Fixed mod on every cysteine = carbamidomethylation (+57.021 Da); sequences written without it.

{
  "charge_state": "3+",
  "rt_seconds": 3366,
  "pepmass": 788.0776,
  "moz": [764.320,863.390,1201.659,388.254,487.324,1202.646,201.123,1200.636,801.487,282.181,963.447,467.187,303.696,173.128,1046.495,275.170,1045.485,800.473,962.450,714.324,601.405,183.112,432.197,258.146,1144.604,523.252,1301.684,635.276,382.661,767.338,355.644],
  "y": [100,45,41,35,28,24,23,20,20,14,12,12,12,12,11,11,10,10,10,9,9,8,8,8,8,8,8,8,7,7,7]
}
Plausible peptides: {"HDVDPAEVVTVGDEVEALVLQK": "90%"}
Chemical formula: C103H168N26O37; Calculated mass: 2361.2064 Da; Precursor error: +1.9 ppm; Matched intensity: 69%; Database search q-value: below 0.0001; Protein: Small ribosomal subunit protein bS1 (rpsA, A0A9R0UBF5); Protein's organism: Amycolatopsis mediterranei; Observed mass: 2361.211 Da; Order not fixed by the main ion series: H1-D4, P5-A6, T10-V11, G12-V15, E16-L18, Q21-K22
Fragment annotation: 173.128: internal-VT-CO, 183.112: internal-VT-H2O, 201.123: internal-VT, 258.146: y2-NH3, 275.170: y2, 382.661: b7++, 388.254: y3, 432.197: b8++, 467.187: b4, 487.324: y4, 523.252: b10-H2O++, 635.276: b6, 764.320: b7, 800.473: y7, 863.390: b8, 962.450: b9, 1045.485: b10-H2O, 1046.495: b10-H2O isotope, 1200.636: y11

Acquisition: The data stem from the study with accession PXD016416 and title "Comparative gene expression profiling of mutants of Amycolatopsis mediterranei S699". The biological material was derived from Amycolatopsis mediterranei S699. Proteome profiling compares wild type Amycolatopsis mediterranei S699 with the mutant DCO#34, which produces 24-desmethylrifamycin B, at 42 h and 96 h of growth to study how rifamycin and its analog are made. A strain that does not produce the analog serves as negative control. Sample details: material: cells. Digestion: trypsin. The experiment used Q Exactive as its mass spectrometer.